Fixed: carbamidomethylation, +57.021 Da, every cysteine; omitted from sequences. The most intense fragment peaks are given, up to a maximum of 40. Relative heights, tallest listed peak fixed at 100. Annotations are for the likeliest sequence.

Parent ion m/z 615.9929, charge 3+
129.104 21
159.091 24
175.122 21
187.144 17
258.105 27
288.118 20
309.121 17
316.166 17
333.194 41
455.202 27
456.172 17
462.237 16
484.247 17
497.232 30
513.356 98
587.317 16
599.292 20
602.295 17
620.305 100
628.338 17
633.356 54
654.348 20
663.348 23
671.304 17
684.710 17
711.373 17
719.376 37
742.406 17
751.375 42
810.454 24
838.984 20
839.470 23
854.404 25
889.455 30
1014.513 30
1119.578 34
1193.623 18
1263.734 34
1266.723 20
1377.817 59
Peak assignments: 620.31: y5, 333.19: y2, 719.38: y6, 1119.58: y10, 1014.51: b10, 159.09: Imm-W, 129.10: y1-H2O, 288.12: int TEG, 628.34: b6, 316.17: y2-NH3, 602.30: y5-H2O, 462.24: y3
Proposed sequence: LSVEQAVTEGLVGTEWK
Estimated probability: 90%
Modified residues: none
Calculated monoisotopic mass: 1844.9520 Da
Precursor mass error: +2.6 ppm
Explained intensity: 33%
Bond coverage: 7 of 16
Precursor neutral mass: 1844.957 Da

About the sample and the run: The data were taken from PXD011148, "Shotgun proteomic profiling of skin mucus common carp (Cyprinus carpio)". The sample originates from Cyprinus carpio. The study examines how common carp skin mucus proteins change after exposure to the ciliate parasite Ichthyophthirius multifiliis. Fish were exposed by cohabitation with naturally infected gourami, and their skin mucus was sampled at 1 and 9 days post-exposure, alongside non-exposed controls (3 fish per group). Recorded for this sample: material: skin mucus; treatment: Ichthyophthirius multifiliis exposure by cohabitation; time: 1 day post-exposure; group: exposed 1 day. Proteolysis: trypsin. The instrument was TripleTOF 5600.